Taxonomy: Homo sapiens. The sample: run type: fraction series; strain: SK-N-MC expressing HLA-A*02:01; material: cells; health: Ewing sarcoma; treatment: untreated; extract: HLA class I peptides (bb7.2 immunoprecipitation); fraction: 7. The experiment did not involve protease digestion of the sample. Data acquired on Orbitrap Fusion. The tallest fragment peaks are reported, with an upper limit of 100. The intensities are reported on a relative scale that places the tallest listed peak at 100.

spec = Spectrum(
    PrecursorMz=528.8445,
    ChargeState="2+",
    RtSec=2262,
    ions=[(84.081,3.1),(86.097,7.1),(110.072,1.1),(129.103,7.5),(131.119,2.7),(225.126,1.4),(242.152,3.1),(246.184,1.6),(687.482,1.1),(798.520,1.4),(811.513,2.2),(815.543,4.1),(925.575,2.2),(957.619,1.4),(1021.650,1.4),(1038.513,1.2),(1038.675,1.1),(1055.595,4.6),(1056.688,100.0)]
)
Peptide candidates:
- LQQSKILKV	0.90
Chemical formula: C48H89N13O13; Share of listed intensity explained: 84%; Backbone bonds with an ion: 3 of 8; Observed mass: 1055.674 Da; Order taken from the database: L1-Q2, S4-L7, K8-V9
Peak assignments:
84.08 imm(K-NH3)
86.10 imm(L/I)
225.13 b2-NH3
242.15 b2
246.18 y2
687.48 y6
798.52 y7-NH3
811.51 b7
815.54 y7
1056.69 precursor